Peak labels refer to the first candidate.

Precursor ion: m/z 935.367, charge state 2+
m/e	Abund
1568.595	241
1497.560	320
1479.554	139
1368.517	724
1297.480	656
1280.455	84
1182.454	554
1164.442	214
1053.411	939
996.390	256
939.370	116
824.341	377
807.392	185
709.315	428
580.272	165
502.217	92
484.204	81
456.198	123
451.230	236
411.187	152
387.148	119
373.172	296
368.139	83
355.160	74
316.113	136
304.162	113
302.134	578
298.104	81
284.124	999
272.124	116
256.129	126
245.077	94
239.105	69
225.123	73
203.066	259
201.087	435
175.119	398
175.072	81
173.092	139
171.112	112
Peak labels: [(284.12, "b3-H2O"), (1053.41, "y9"), (1368.52, "y12"), (1297.48, "y11"), (302.13, "b3"), (1182.45, "y10"), (201.09, "internal AE"), (709.32, "y5"), (175.12, "y1"), (824.34, "y6"), (1497.56, "y13"), (373.17, "b4"), (203.07, "b2"), (996.39, "y8"), (1568.60, "y14"), (451.23, "y3"), (1164.44, "y10-H2O"), (580.27, "y4"), (173.09, "internal AE-CO"), (1479.55, "y13-H2O"), (316.11, "internal EAD"), (387.15, "internal AEAD"), (272.12, "internal AEA"), (939.37, "y7"), (304.16, "y2"), (171.11, "internal VA"), (245.08, "internal DE"), (502.22, "b5"), (1280.46, "y11-NH3"), (298.10, "internal EAD-H2O"), (484.20, "b5-H2O"), (175.07, "a2"), (355.16, "b4-H2O")]
Plausible peptides: {"DSVAEADEGGDDEEFER": "99%"}
PTMs: none | Theoretical neutral mass: 1868.7184 Da | Intensity explained: 92% | Bonds covered: 15 of 16 | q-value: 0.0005 | Protein: SFRICE_029006 (SFRICE_029006, A0A2H1WKP3) | Taxon: Spodoptera frugiperda

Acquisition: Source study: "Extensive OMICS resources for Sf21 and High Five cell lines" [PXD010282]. The study's record names Spodoptera frugiperda and Trichoplusia ni. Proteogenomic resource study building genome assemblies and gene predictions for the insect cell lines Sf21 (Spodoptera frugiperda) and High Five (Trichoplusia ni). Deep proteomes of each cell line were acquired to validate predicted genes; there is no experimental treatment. Sample details: strain: Sf21; material: cells; extract: tryptic peptides, high pH reversed-phase prefractionated; method: MaxQuant Andromeda peak list, HCD FTMS. enzyme=trypsin. Processing: isotope clusters collapsed and converted to charge 1; other peaks left as measured.